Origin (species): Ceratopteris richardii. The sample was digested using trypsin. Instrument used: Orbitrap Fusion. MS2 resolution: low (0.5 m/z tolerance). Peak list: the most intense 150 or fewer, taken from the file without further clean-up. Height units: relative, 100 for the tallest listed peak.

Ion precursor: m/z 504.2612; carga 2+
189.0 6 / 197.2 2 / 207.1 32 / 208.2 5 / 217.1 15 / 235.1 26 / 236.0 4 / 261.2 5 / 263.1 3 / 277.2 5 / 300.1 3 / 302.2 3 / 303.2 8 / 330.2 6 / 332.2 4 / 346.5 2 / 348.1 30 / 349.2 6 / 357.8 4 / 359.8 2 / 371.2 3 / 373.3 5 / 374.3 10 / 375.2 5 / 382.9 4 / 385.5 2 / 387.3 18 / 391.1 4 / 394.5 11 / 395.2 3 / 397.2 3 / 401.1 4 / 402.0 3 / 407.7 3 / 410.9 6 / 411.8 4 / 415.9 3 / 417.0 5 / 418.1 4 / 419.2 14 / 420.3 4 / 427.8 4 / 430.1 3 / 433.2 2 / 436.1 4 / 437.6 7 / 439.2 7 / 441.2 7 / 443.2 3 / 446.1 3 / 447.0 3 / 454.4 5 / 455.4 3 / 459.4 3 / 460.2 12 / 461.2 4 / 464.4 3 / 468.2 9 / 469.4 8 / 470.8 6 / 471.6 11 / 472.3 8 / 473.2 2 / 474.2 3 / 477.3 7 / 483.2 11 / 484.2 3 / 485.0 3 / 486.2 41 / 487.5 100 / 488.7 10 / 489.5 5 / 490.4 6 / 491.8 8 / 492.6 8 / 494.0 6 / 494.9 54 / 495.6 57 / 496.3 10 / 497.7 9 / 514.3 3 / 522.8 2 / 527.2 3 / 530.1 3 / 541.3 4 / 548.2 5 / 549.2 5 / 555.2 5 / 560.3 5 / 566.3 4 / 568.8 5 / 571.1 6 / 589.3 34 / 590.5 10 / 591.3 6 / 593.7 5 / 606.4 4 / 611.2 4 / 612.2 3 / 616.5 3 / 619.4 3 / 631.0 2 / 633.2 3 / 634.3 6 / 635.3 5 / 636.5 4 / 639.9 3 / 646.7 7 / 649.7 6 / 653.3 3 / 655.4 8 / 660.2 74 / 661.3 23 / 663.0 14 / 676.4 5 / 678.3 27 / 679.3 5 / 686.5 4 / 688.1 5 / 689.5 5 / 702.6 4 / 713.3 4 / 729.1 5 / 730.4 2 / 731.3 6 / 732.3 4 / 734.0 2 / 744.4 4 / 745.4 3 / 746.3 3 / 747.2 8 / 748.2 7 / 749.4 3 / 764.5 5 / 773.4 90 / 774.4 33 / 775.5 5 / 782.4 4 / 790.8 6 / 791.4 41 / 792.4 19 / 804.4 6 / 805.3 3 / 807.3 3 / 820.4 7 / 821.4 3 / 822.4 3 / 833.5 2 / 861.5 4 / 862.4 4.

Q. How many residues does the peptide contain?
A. It has 10 residues.

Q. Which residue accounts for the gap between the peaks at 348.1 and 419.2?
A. Gap of 71.1 observed, consistent with residue mass 71.0 for alanine (A).

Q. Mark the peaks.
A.
261.2 y(3)
332.2 y(4)
460.2 y(5)
589.3 y(6)
660.2 y(7)
773.4 y(8)
387.3 y(8)(2+)
235.1 b(2)
348.1 b(3)
419.2 b(4)
676.4 b(6)
804.4 b(8)
861.5 b(9)
217.1 b(2)-H2O
330.2 b(3)-H2O
207.1 a(2)
495.6 precursor-H2O(2+)
420.3 b(4) iso1
461.2 y(5) iso1
590.5 y(6) iso1
661.3 y(7) iso1
774.4 y(8) iso1
805.3 b(8) iso1

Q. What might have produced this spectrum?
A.
1. SFLAEQAGGK	very strong

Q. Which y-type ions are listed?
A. y3, y4, y5, y6, y7 and y8.

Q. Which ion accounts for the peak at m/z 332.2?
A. m/z 332.2 is assigned as y(4), that is, the last 4 residues (AGGK), charge 1+.

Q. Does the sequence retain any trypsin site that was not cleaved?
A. The peptide contains none.